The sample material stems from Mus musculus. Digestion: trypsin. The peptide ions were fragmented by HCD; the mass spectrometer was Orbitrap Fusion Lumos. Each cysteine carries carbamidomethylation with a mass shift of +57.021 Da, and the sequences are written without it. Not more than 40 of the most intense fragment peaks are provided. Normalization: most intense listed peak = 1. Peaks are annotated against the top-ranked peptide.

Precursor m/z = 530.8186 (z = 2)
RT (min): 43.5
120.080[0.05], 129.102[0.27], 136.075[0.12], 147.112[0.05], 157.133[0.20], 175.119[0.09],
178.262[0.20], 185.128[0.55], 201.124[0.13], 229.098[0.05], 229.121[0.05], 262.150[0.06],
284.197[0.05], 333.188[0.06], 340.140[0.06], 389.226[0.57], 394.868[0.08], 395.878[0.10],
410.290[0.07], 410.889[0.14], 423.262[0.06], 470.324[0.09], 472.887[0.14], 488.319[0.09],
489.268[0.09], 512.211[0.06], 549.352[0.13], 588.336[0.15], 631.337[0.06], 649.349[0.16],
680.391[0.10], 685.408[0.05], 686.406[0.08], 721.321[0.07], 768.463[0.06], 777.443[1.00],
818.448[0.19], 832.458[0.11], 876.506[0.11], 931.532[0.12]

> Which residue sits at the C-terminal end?
It is lysine (K).

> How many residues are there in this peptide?
A total of 9 residues.

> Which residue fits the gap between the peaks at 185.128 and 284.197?
With a residue mass of 99.068, valine (V) matches the gap of 99.069.

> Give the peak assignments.
y6 at 777.443; y6 2+ at 389.226; b2 at 185.128; y1-H2O at 129.102; a2 at 157.133; y4 at 549.352; y7 at 876.506; y5 at 680.391; internal-PMFVR at 631.337; internal-PM at 229.098; b3 at 284.197; y1 at 147.112; imm. F at 120.080

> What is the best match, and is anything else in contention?
ALVPMFVRK
How sure: 98%
Probable second peptide in the scan: EVMIVGVGEK (2+), giving y5 at 489.268; y6 at 588.336; y8 at 832.458; y9 at 931.532